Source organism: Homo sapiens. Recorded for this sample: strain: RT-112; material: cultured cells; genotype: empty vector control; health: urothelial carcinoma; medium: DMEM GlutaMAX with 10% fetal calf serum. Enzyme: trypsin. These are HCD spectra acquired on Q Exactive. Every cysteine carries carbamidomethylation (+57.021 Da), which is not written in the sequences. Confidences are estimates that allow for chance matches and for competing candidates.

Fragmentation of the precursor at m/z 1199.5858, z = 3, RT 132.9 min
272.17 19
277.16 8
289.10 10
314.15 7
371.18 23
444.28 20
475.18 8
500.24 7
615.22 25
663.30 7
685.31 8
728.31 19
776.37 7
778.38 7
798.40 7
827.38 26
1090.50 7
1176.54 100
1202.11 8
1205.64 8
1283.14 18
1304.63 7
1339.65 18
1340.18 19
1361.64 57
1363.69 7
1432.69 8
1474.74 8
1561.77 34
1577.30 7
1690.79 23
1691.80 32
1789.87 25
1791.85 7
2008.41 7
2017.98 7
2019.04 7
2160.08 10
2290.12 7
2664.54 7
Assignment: FSPLCQWLYLEAADIVESLGKPECEEFLPR
Confidence: good
Chemical formula: C164H246N38O49S2; Precursor mass error: -0.3 ppm; Explained intensity: 69%; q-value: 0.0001; Protein: Ubiquitin-like modifier-activating enzyme 6 (UBA6, A0AVT1); Position in protein: 410-439; Protein's organism: Homo sapiens; Order taken from the database: F1-Q6, Y9-E11, D14-I15, P22-L28, P29-R30
Peak labels: {"y2": 272.17, "int LY": 277.16, "int CQ": 289.10, "b3-H2O": 314.15, "int PLC": 371.18, "int CQW": 475.18, "int PLCQW": 685.31, "int PLCQWL": 798.40, "y9": 1176.54, "b21-H2O++": 1202.11, "y22++": 1283.14, "y10": 1304.63, "y23++": 1339.65, "y11": 1361.64, "y24++": 1432.69, "y12": 1474.74, "y13": 1561.77, "y14": 1690.79, "y14 iso1": 1691.80, "y15": 1789.87, "y17": 2017.98, "y19": 2160.08}